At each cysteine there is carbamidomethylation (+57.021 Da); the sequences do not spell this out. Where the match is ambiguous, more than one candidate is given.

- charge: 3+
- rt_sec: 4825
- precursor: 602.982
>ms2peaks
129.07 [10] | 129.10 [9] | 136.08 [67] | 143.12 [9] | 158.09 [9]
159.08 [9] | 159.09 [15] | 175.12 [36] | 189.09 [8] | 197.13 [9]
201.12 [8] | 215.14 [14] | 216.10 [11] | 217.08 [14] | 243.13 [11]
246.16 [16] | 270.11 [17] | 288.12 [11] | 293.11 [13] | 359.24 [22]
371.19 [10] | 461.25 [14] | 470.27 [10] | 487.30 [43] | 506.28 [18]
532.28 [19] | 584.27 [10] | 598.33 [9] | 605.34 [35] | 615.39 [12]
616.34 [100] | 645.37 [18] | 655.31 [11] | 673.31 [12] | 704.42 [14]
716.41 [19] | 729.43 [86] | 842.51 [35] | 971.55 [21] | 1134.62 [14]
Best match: ASEVNTAYEIIEQLAR
Certainty: almost certain
Chemical formula: C78H127N21O28
Bonds covered: 11 of 15
Order not fixed by the main ion series: A1-S2, V4-A7
Interpreted peaks: 136.08 imm(Y), 158.09 y1-NH3, 159.08 b2, 175.12 y1, 189.09 internal-SE-CO, 215.14 internal-EI-CO, 216.10 internal-NT, 217.08 internal-SE, 243.13 internal-EI, 246.16 y2, 270.11 b3-H2O, 288.12 b3, 293.11 internal-YE, 359.24 y3, 371.19 internal-IEQ, 470.27 y4-NH3, 487.30 y4, 584.27 b6-H2O, 598.33 y5-H2O, 616.34 y5, 655.31 b7-H2O, 673.31 b7, 729.43 y6, 842.51 y7, 971.55 y8, 1134.62 y9

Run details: Enzyme: trypsin. The spectra were recorded with HCD fragmentation.